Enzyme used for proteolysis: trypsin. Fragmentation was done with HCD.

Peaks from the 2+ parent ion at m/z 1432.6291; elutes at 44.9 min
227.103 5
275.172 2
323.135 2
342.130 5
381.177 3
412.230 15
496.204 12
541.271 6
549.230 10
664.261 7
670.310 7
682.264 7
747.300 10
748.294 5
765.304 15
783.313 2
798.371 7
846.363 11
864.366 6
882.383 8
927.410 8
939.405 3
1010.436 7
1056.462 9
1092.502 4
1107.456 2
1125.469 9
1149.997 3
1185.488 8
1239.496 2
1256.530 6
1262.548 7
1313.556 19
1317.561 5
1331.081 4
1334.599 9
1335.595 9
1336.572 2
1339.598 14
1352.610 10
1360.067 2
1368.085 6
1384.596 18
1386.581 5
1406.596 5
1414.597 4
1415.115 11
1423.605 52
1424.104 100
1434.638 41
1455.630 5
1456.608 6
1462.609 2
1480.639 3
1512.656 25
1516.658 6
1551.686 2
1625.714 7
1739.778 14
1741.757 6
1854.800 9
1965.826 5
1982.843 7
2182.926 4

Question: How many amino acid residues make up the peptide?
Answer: Number of residues: 27.

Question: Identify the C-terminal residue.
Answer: The residue is lysine (K).

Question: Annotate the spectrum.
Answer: 275.17 y(2) | 412.23 y(3) | 541.27 y(4) | 670.31 y(5) | 798.37 y(6) | 927.41 y(7) | 1056.46 y(8) | 1185.49 y(9) | 1256.53 y(10) | 1313.56 y(11) | 1384.60 y(12) | 1455.63 y(13) | 1512.66 y(14) | 1625.71 y(15) | 1739.78 y(16) | 1854.80 y(17) | 1982.84 y(18) | 1262.55 y(23)^2+ | 1339.60 y(25)^2+ | 1368.09 y(26)^2+ | 682.26 b(7) | 783.31 b(8) | 882.38 b(9) | 1010.44 b(10) | 1125.47 b(11) | 1239.50 b(12) | 1352.61 b(13) | 1480.64 b(15) | 1551.69 b(16) | 1965.83 y(18)-NH3 | 1331.08 y(25)-NH3^2+ | 323.14 b(4)-H2O | 549.23 b(6)-H2O | 664.26 b(7)-H2O | 765.30 b(8)-H2O | 864.37 b(9)-H2O | 1107.46 b(11)-H2O | 1334.60 b(13)-H2O | 1423.61 parent-H2O^2+ | 1424.10 parent-NH3^2+ | 227.10 internal PE | 342.13 internal PED | 381.18 internal PGPE | 496.20 internal PGPED | 1335.60 b(13)-H2O M+1

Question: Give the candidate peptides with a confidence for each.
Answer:
#1 EGPGPEDTVQDNLGAAGAEEEQEEHQK - very strong, 99%

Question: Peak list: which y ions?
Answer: y2, y3, y4, y5, y6, y7, y8, y9, y10, y11, y12, y13, y14, y15, y16, y17, y18, y23, y25 and y26.

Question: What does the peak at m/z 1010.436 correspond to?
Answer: That's b(10) at m/z 1010.436, in other words the first 10 residues (EGPGPEDTVQ), charge 1+.

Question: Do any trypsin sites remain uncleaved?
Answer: It has none.